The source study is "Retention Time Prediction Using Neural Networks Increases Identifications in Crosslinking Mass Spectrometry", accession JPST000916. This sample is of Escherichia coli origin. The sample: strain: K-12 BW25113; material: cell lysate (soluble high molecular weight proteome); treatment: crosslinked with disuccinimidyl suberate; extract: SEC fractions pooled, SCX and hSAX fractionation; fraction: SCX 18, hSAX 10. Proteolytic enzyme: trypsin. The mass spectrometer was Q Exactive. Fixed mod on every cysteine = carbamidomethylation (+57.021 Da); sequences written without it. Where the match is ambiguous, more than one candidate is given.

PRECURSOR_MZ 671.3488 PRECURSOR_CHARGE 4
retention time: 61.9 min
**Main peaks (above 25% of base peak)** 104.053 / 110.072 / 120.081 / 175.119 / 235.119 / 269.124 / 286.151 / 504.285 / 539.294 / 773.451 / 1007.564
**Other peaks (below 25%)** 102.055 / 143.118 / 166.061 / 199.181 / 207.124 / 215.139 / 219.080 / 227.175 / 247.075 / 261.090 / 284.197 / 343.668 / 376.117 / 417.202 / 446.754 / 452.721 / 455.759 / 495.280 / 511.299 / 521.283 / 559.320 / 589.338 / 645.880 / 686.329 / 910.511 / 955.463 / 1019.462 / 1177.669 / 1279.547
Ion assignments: {"175.119": "y1+ +R", "559.320": "y5+", "773.451": "y7+ +TI", "910.511": "y8+ +H", "455.759": "y8++", "1007.564": "y9+ +P", "504.285": "y9++", "1177.669": "y11+ +GI", "589.338": "y11++", "645.880": "y12++ +I", "286.151": "b2+ +ER", "539.294": "b5+ +PGV", "686.329": "b6+ +M(ox)", "343.668": "b6++", "417.202": "b7++ +F", "452.721": "b8++ +A", "1019.462": "b9+ +D", "1279.547": "b11+ +ME", "955.463": "b17++", "446.754": "y8-H2O++", "495.280": "y9-H2O++", "269.124": "b2-NH3+", "521.283": "b5-H2O+", "102.055": "a1+", "511.299": "a5+", "199.181": "int(LI-CO)", "207.124": "int(PH-CO)", "215.139": "int(TI)", "219.080": "int(DM-CO)", "227.175": "int(LI)", "235.119": "int(PH)", "247.075": "int(DM)", "261.090": "int(ME)", "284.197": "int(LIG)", "376.117": "int(DME)", "104.053": "Imm-M", "110.072": "Imm-H", "120.081": "Imm-F"}
Assignment: ERPGVM(ox)FADMELIGIPHTIVLGDR 99%
PTMs: oxidation on M6
Elemental formula: C118H192N32O35S2
Precursor mass error: -0.3 ppm
Explained intensity: 97%
Bond coverage: 14 of 23
Protein match: Proline--tRNA ligase (proS, Q8X8W2)
Precursor neutral mass: 2681.366 Da